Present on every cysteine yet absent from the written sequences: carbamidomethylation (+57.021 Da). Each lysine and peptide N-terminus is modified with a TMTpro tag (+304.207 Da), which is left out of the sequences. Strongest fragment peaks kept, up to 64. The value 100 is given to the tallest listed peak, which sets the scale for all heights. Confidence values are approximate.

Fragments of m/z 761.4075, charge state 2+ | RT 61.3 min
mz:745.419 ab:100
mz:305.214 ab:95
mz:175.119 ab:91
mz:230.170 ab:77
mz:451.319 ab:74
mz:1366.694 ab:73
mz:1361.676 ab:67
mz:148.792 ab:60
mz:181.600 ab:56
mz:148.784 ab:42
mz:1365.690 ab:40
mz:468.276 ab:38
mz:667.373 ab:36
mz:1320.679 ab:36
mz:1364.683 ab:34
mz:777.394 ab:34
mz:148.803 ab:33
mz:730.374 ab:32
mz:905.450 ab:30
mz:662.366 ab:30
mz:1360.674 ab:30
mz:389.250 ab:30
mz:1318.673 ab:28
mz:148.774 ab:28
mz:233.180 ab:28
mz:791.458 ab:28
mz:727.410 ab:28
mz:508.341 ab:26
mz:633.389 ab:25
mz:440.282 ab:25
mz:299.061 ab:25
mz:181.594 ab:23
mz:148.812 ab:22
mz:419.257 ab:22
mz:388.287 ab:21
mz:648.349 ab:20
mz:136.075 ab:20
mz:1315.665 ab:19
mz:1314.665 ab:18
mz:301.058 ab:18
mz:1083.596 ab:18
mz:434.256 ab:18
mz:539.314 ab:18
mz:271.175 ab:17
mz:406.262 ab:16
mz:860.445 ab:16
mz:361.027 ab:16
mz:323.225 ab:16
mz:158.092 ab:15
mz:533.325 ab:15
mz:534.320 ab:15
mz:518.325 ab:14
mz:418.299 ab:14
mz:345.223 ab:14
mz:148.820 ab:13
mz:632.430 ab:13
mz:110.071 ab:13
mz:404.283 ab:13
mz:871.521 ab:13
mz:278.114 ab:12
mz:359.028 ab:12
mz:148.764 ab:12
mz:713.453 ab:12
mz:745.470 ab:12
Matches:
1. S[Formyl]LEDQVETLR, very likely
Modifications: formylation on S1; Formula: C58[13C]7H109N15[15N]2O24; Calculated monoisotopic mass: 1520.8007 Da; Explained intensity: 26%; From protein: Glucosidase 2 subunit beta (Prkcsh, O08795); Residues: 168-177; Observed mass: 1520.800 Da; Residues the ladder does not order: S1-L2, V6-E7, T8-L9
Annotated peaks:
| m/z | ion |
|---|---|
| 175.119 | y1 |
| 389.250 | y3 |
| 745.419 | y6 |
| 860.445 | y7 |
| 533.325 | b2 |
| 662.366 | b3 |
| 777.394 | b4 |
| 905.450 | b5 |
| 158.092 | y1-NH3 |
| 271.175 | y2-NH3 |
| 727.410 | y6-H2O |
| 305.214 | tag ion |

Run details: Sample source (organism): Mus musculus. Conditions of this sample: material: liver; mixed channels: liver from 8 mouse strains (129S1/SvImJ, A/J, C57BL/6J, CAST/EiJ, NOD/ShiLtJ, NZO/HlLtJ, PWK/PhJ, WSB/EiJ). Enzymatic digestion was performed using trypsin. Spectra from Orbitrap Eclipse, fragmentation method HCD.